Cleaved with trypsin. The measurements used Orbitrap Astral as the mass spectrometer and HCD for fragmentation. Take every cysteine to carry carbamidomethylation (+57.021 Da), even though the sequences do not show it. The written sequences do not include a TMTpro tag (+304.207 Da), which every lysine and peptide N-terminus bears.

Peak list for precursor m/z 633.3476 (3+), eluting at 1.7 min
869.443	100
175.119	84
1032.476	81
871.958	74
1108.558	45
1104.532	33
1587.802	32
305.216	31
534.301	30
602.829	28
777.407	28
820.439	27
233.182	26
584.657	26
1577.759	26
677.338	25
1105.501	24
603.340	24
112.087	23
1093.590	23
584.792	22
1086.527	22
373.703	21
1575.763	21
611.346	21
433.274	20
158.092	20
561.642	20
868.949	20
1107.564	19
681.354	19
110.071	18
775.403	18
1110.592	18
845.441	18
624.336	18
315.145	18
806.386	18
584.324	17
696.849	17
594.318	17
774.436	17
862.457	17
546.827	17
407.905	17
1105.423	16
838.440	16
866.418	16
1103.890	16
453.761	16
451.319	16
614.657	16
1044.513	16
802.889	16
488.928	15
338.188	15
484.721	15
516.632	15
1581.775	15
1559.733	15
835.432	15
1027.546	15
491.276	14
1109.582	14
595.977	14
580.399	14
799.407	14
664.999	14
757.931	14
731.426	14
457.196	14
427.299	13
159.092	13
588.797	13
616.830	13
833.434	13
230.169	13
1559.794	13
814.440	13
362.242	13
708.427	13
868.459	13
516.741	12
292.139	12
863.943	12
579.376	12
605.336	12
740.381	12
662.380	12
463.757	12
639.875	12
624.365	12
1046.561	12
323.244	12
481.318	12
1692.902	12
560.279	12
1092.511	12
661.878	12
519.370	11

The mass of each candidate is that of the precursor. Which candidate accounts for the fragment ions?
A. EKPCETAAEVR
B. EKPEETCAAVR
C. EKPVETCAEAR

Answer: B, EKPEETCAAVR.

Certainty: 99%
Ion assignments:
y1 175.119
y9 1032.476
intact tag 305.216
b5-NH3++ 602.829
b8++ 777.407
y6 677.338
Imm-R-NH3 112.087
b5++ 611.346
y1-NH3 158.092
y7 806.386
b10++ 862.457
b4++ 546.827
y10+++ 488.928
y9++ 516.741
b6++ 13C 662.380
b6++ 661.878